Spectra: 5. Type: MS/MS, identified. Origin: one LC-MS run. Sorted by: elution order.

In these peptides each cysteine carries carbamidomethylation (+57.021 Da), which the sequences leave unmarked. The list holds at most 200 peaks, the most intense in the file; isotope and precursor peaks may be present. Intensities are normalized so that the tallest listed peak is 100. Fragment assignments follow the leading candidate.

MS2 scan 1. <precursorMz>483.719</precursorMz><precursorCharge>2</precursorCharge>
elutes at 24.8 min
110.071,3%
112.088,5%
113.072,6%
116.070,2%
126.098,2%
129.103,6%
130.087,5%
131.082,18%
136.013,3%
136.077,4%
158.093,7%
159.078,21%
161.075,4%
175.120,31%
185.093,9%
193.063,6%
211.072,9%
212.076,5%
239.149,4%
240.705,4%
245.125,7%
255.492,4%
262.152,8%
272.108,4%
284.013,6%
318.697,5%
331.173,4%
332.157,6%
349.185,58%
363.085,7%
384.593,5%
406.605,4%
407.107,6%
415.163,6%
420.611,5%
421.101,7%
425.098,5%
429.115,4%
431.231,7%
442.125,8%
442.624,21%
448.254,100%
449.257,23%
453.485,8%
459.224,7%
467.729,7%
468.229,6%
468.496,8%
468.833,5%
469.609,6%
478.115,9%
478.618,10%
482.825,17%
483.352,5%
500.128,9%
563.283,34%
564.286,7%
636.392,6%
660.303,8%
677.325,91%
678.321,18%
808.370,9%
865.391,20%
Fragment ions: y1 at 175.12, y2 at 262.15, y3 at 349.19, y4 at 448.25, y5 at 563.28, y6 at 677.33, y7 at 808.37, y8 at 865.39, b2 at 159.08, y1-NH3 at 158.09, y2-NH3 at 245.13, y3-H2O at 331.17, y3-NH3 at 332.16, y4-NH3 at 431.23, y6-NH3 at 660.30, b3-H2O at 272.11, a2 at 131.08, immonium R-NH3 at 112.09, y4 iso1 at 449.26, y5 iso1 at 564.29
Proposed peptides: {"TGMNDVSSR": "99%"}
Mods: none; Calculated monoisotopic mass: 965.4236 Da; Cleavages seen: 8 of 8; From protein: Kinesin-like protein KIF16B (KIF16B, Q96L93); Measured neutral mass: 965.423 Da

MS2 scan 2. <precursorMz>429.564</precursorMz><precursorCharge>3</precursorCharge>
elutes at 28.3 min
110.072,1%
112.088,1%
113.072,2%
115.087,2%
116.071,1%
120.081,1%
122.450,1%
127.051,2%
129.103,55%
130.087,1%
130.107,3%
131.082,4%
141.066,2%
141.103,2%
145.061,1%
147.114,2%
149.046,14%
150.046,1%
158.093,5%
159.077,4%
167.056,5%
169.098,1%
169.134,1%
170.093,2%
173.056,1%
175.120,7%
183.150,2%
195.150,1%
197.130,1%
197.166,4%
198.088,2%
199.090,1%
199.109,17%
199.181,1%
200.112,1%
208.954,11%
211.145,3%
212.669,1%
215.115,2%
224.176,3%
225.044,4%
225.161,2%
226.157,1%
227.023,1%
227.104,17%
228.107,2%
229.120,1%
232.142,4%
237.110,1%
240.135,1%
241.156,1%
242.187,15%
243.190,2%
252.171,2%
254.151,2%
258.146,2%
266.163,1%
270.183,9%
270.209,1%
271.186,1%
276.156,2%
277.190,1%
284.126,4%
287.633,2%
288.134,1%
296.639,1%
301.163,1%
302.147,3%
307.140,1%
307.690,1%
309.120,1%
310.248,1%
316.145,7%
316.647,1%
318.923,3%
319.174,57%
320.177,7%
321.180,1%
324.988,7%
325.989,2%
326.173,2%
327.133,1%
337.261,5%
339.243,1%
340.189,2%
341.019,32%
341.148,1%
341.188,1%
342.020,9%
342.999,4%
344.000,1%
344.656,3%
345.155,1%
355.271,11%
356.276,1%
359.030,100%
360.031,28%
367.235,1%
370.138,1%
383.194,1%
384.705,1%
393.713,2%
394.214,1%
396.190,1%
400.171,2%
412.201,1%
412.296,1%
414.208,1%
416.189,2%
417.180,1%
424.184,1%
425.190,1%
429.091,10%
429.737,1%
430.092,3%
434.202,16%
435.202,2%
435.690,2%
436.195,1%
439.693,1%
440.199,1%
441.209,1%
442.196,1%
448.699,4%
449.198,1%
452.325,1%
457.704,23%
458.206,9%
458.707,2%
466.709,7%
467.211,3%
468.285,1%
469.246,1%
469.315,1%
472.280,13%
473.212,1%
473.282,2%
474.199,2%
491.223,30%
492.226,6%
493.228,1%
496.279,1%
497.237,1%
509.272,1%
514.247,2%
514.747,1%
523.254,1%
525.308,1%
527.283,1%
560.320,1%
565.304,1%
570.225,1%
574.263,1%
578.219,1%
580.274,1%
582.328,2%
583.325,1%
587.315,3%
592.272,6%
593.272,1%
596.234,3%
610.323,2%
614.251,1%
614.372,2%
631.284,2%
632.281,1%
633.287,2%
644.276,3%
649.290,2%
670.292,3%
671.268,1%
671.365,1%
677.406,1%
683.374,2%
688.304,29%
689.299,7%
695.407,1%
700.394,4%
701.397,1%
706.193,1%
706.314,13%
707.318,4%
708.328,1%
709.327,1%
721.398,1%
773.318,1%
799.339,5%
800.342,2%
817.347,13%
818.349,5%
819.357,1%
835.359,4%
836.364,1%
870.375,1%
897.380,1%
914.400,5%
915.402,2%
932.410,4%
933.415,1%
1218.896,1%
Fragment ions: y1 at 175.12, y2 at 232.14, y3 at 319.17, y4 at 434.20, y5 at 491.22, y6 at 592.27, y6²⁺ at 296.64, y7 at 649.29, y8 at 706.31, y9 at 835.36, y10 at 932.41, y10²⁺ at 466.71, y11²⁺ at 523.25, b2 at 242.19, b3 at 355.27, b4 at 452.33, b7 at 695.41, y1-NH3 at 158.09, y2-NH3 at 215.12, y3-H2O at 301.16, y3-NH3 at 302.15, y4-H2O at 416.19, y5-H2O at 473.21, y5-NH3 at 474.20, y5-H2O²⁺ at 237.11, y6-H2O at 574.26, y6-H2O²⁺ at 287.63, y7-H2O at 631.28, y7-H2O²⁺ at 316.15, y8-H2O at 688.30, y8-H2O²⁺ at 344.66, y9-H2O at 817.35, y10-H2O at 914.40, y10-H2O²⁺ at 457.70, y11-H2O²⁺ at 514.25, b2-H2O at 224.18, b2-NH3 at 225.16, b3-H2O at 337.26, b3-H2O²⁺ at 169.13, b7-H2O at 677.41, SG-H2O internal at 127.05, GT-CO internal at 131.08, GT-H2O internal at 141.07, SG internal at 145.06, GT internal at 159.08, GD internal at 173.06, IP-CO internal at 183.15, PE-CO internal at 199.11, IP internal at 211.15, PE internal at 227.10, PEG internal at 284.13, KIP internal at 339.24, IPE internal at 340.19, PEGG internal at 341.15, PEGGT internal at 442.20, KIPE internal at 468.29, immonium R-NH3 at 112.09, PE-CO internal iso1 at 200.11, PE internal iso1 at 228.11, b2 iso1 at 243.19, y6-H2O²⁺ iso1 at 288.13, y7-H2O²⁺ iso1 at 316.65, y3 iso1 at 320.18, y3 iso2 at 321.18, y8-H2O²⁺ iso1 at 345.16, b3 iso1 at 356.28, y4 iso1 at 435.20, y10-H2O²⁺ iso1 at 458.21, y10-H2O²⁺ iso2 at 458.71, y10²⁺ iso1 at 467.21, y5 iso1 at 492.23, y5 iso2 at 493.23, y11-H2O²⁺ iso1 at 514.75, y6 iso1 at 593.27, y8 iso1 at 707.32, y8 iso2 at 708.33, y8 iso3 at 709.33, y9-H2O iso1 at 818.35, y9-H2O iso2 at 819.36, y9 iso1 at 836.36, y10-H2O iso1 at 915.40, y10 iso1 at 933.42
Proposed peptides: {"LKIPEGGTGDSGR": "98%"}
Mods: none; Calculated monoisotopic mass: 1285.6626 Da; Cleavages seen: 11 of 12; From protein: Kinesin-like protein KIF16B (KIF16B, Q96L93); Measured neutral mass: 1285.670 Da

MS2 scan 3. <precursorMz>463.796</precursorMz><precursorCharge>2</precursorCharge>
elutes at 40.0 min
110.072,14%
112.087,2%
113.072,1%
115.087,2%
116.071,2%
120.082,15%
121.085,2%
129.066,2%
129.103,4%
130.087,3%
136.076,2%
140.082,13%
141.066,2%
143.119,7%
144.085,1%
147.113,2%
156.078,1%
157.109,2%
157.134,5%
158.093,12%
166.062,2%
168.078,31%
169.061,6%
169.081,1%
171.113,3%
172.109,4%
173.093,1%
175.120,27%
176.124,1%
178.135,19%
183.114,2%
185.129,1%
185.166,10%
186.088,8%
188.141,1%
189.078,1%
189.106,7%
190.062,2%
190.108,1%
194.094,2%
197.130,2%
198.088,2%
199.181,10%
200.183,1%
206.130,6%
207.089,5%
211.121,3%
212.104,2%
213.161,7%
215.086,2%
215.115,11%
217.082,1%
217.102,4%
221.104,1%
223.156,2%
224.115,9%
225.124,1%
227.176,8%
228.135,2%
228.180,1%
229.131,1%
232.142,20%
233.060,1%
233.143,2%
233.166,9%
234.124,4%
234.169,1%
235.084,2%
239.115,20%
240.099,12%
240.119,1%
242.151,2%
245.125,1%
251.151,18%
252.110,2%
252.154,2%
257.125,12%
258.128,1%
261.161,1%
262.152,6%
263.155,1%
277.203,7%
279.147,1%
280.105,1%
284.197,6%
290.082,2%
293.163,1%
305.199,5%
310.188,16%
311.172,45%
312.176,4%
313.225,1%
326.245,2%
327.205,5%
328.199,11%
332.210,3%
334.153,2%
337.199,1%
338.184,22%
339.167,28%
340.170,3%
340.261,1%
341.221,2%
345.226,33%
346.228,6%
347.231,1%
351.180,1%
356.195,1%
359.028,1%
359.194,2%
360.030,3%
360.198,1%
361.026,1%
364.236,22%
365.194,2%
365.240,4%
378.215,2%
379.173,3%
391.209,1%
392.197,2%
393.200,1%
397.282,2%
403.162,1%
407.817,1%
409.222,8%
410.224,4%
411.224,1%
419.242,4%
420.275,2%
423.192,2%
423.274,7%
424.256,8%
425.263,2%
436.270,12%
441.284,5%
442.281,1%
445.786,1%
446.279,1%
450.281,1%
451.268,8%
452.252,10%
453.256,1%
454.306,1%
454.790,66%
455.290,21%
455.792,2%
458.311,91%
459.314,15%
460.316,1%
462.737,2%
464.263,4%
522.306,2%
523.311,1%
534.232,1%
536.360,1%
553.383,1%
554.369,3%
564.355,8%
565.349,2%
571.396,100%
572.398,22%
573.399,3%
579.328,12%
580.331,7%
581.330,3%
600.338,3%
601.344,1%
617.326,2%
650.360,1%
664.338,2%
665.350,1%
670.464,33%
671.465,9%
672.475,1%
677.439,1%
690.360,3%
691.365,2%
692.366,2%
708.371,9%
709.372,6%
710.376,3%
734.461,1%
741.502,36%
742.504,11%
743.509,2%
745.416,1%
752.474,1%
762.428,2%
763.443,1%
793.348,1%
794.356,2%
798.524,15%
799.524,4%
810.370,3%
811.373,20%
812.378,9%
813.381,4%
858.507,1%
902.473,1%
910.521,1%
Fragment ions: y1 at 175.12, y2 at 232.14, y3 at 345.23, y4 at 458.31, y5 at 571.40, y6 at 670.46, y7 at 741.50, y8 at 798.52, b2 at 186.09, b3 at 257.13, b4 at 356.20, b8 at 752.47, y1-H2O at 157.11, y2-NH3 at 215.12, y3-NH3 at 328.20, y4-NH3 at 441.28, y5-NH3 at 554.37, b2-H2O at 168.08, b2-NH3 at 169.06, b3-H2O at 239.12, b3-NH3 at 240.10, b4-H2O at 338.18, b4-NH3 at 339.17, b5-H2O at 451.27, b5-NH3 at 452.25, b6-H2O at 564.36, b7-H2O at 677.44, b8-H2O at 734.46, a2 at 158.09, a3 at 229.13, p-H2O²⁺ at 454.79, GA internal at 129.07, AV-CO internal at 143.12, AV internal at 171.11, VI-CO internal at 185.17, IL-CO internal at 199.18, VI internal at 213.16, IL internal at 227.18, GAV internal at 228.14, AVI internal at 284.20, VIL internal at 326.25, ILL internal at 340.26, GAVI internal at 341.22, AVIL internal at 397.28, immonium R-NH3 at 112.09, b2-H2O iso1 at 169.08, y1 iso1 at 176.12, IL-CO internal iso1 at 200.18, IL internal iso1 at 228.18, y2 iso1 at 233.14, b3-H2O iso1 at 240.12, b3 iso1 at 258.13, b4-NH3 iso1 at 340.17, y3 iso1 at 346.23, y3 iso2 at 347.23, b5-NH3 iso1 at 453.26, p-H2O²⁺ iso1 at 455.29, p-H2O²⁺ iso2 at 455.79, y4 iso1 at 459.31, y4 iso2 at 460.32, y5 iso1 at 572.40, y5 iso2 at 573.40, y6 iso1 at 671.47, y7 iso1 at 742.50, y7 iso2 at 743.51, y8 iso1 at 799.52
Proposed peptides: {"QGAVILLGR": "99%"}
Mods: none; Calculated monoisotopic mass: 925.5709 Da; Cleavages seen: 8 of 8; From protein: Kinesin-like protein KIF16B (KIF16B, Q96L93); Measured neutral mass: 925.577 Da

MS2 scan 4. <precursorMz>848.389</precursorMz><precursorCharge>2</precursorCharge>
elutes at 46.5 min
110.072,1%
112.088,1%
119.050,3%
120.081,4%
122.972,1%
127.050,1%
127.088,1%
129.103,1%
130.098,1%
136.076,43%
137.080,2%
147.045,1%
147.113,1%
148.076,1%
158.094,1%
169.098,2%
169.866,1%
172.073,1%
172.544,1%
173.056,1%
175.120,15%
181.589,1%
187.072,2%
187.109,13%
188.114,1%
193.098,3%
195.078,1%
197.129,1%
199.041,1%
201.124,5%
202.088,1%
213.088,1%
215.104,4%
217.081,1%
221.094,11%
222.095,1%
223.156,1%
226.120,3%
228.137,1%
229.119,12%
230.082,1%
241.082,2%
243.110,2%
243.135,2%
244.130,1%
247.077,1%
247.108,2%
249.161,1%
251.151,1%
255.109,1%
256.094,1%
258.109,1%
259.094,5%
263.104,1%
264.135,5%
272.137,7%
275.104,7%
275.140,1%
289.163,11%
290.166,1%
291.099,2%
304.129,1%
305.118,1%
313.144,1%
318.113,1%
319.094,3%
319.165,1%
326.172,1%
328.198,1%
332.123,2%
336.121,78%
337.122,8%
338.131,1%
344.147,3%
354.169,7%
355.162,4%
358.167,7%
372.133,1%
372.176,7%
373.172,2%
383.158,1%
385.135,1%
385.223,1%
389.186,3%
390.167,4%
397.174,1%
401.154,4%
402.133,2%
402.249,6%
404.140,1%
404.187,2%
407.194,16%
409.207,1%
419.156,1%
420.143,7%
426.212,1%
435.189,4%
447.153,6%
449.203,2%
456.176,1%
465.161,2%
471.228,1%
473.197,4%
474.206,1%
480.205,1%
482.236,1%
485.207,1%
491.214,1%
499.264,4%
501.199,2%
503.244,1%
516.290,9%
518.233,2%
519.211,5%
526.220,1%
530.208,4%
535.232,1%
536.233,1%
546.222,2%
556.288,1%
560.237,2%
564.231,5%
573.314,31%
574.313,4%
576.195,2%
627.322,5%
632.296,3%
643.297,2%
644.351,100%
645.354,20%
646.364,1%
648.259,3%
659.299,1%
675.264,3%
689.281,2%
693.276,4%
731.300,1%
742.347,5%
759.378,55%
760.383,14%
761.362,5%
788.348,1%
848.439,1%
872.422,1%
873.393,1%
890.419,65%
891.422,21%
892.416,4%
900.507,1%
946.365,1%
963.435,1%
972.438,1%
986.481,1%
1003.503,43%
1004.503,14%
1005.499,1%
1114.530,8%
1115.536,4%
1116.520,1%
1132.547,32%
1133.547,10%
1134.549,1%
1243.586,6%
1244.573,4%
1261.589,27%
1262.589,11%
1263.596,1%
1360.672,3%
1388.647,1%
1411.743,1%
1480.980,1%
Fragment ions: y1 at 175.12, y2 at 289.16, y3 at 402.25, y4 at 516.29, y5 at 573.31, y6 at 644.35, y7 at 759.38, y8 at 890.42, y9 at 1003.50, y10 at 1132.55, y11 at 1261.59, b2 at 221.09, b3 at 336.12, b4 at 435.19, b5 at 564.23, b6 at 693.28, y1-NH3 at 158.09, y2-NH3 at 272.14, y3-NH3 at 385.22, y4-NH3 at 499.26, y5-NH3 at 556.29, y6-NH3 at 627.32, y7-NH3 at 742.35, y8-NH3 at 873.39, y9-NH3 at 986.48, y10-H2O at 1114.53, y11-H2O at 1243.59, y11-NH3 at 1244.57, b3-H2O at 318.11, b5-H2O at 546.22, b6-H2O at 675.26, b7-H2O at 788.35, a2 at 193.10, a4 at 407.19, GN internal at 172.07, GD internal at 173.06, DA internal at 187.07, DV-CO internal at 187.11, VE-CO internal at 201.12, DV internal at 215.10, NI internal at 228.14, VE internal at 229.12, EE-H2O internal at 241.08, AGN internal at 243.11, EL internal at 243.14, MD internal at 247.08, EE internal at 259.09, DVE internal at 344.15, EEL-H2O internal at 354.17, EEL internal at 372.18, immonium R-NH3 at 112.09, immonium Y at 136.08, immonium Y iso1 at 137.08, DV-CO internal iso1 at 188.11, b2 iso1 at 222.10, y2 iso1 at 290.17, b3 iso1 at 337.12, y5 iso1 at 574.31, y6 iso1 at 645.35, y7 iso1 at 760.38, y8 iso1 at 891.42, y9 iso1 at 1004.50, y9 iso2 at 1005.50, y10-H2O iso1 at 1115.54, y10 iso1 at 1133.55, y10 iso2 at 1134.55, y11 iso1 at 1262.59, y11 iso2 at 1263.60
Proposed peptides: {"YGDVEELMDAGNINR": "99%"}
Mods: none; Calculated monoisotopic mass: 1694.7570 Da; Cleavages seen: 13 of 14; From protein: Kinesin-like protein KIF16B (KIF16B, Q96L93); Measured neutral mass: 1694.763 Da

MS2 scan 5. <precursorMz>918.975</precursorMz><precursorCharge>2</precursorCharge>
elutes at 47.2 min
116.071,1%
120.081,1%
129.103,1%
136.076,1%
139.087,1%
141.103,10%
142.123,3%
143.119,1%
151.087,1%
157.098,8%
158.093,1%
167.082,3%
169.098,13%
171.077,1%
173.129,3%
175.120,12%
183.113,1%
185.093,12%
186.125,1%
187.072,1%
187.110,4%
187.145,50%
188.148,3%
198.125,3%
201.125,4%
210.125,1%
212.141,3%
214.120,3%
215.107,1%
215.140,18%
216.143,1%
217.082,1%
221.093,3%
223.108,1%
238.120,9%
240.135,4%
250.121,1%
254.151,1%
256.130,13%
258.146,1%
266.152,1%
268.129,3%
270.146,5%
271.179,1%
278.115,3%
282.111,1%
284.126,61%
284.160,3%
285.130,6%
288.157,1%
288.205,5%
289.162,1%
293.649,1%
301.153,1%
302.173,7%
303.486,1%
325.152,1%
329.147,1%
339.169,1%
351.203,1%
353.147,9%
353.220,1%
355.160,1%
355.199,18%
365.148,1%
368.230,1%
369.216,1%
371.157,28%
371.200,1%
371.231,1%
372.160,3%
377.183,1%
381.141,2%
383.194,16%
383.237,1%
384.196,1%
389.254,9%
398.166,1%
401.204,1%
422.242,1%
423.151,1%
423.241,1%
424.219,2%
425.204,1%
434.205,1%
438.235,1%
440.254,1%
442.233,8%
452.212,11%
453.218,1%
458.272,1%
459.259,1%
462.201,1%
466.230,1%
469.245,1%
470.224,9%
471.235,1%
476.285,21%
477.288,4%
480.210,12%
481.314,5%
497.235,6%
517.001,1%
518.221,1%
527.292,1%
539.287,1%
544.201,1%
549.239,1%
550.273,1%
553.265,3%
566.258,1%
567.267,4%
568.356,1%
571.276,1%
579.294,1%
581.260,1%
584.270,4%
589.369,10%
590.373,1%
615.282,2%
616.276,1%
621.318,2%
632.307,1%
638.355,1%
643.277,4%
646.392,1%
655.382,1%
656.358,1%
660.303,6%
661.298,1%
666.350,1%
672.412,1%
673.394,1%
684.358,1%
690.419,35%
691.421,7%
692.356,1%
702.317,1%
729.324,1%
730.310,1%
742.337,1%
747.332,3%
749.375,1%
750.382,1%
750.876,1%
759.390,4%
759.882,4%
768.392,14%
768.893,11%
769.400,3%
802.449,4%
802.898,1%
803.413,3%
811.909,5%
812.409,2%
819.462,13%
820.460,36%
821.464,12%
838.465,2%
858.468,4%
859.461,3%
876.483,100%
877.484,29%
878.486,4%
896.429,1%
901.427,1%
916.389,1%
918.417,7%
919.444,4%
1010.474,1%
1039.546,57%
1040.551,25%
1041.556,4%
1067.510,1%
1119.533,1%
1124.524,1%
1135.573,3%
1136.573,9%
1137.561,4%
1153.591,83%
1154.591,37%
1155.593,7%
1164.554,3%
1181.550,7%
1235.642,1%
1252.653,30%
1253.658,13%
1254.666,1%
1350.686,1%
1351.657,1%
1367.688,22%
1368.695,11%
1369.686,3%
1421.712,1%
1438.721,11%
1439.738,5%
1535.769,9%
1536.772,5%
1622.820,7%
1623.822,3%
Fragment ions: y1 at 175.12, y2 at 288.21, y3 at 389.25, y4 at 476.29, y5 at 589.37, y6 at 690.42, y7 at 819.46, y8 at 876.48, y9 at 1039.55, y10 at 1153.59, y11 at 1252.65, y12 at 1367.69, y13 at 1438.72, y14 at 1535.77, y14²⁺ at 768.39, y15 at 1622.82, y15²⁺ at 811.91, b2 at 215.14, b3 at 302.17, b7 at 684.36, y1-NH3 at 158.09, y2-NH3 at 271.18, y4-H2O at 458.27, y4-NH3 at 459.26, y6-H2O at 672.41, y6-NH3 at 673.39, y8-H2O at 858.47, y8-NH3 at 859.46, y10-H2O at 1135.57, y10-NH3 at 1136.57, y11-NH3 at 1235.64, y14-H2O²⁺ at 759.39, y14-NH3²⁺ at 759.88, y15-H2O²⁺ at 802.90, b3-H2O at 284.16, b7-H2O at 666.35, a2 at 187.15, PA-CO internal at 141.10, SP-CO internal at 157.10, SP-H2O internal at 167.08, PA internal at 169.10, IS-CO internal at 173.13, IS-H2O internal at 183.11, SP internal at 185.09, VN-CO internal at 186.13, AD internal at 187.07, IS internal at 201.13, VN internal at 214.12, YG internal at 221.09, SPA-H2O internal at 238.12, NY-CO internal at 250.12, SPA internal at 256.13, NY internal at 278.12, PAD internal at 284.13, DVN internal at 329.15, ISPA internal at 369.22, SPAD internal at 371.16, VNY internal at 377.18, PADV internal at 383.19, GETL internal at 401.20, VNYG internal at 434.21, PADVN internal at 497.24, PADVNY internal at 660.30, immonium Y at 136.08, a2 iso1 at 188.15, b2 iso1 at 216.14, PAD internal iso1 at 285.13, SPAD internal iso1 at 372.16, PADV internal iso1 at 384.20, y4 iso1 at 477.29, y5 iso1 at 590.37, y6 iso1 at 691.42, y14²⁺ iso1 at 768.89, y14²⁺ iso2 at 769.40, y15²⁺ iso1 at 812.41, y8 iso1 at 877.48, y8 iso2 at 878.49, y9 iso1 at 1040.55, y9 iso2 at 1041.56, y10 iso1 at 1154.59, y10 iso2 at 1155.59, y11 iso1 at 1253.66, y11 iso2 at 1254.67, y12 iso1 at 1368.70, y12 iso2 at 1369.69, y14 iso1 at 1536.77, y15 iso1 at 1623.82
Proposed peptides: {"TISPADVNYGETLSTLR": "99%"}
Mods: none; Calculated monoisotopic mass: 1835.9265 Da; Cleavages seen: 15 of 16; From protein: Kinesin-like protein KIF16B (KIF16B, Q96L93); Measured neutral mass: 1835.935 Da

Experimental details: The sample was sourced from Homo sapiens. Fragmentation was done with HCD.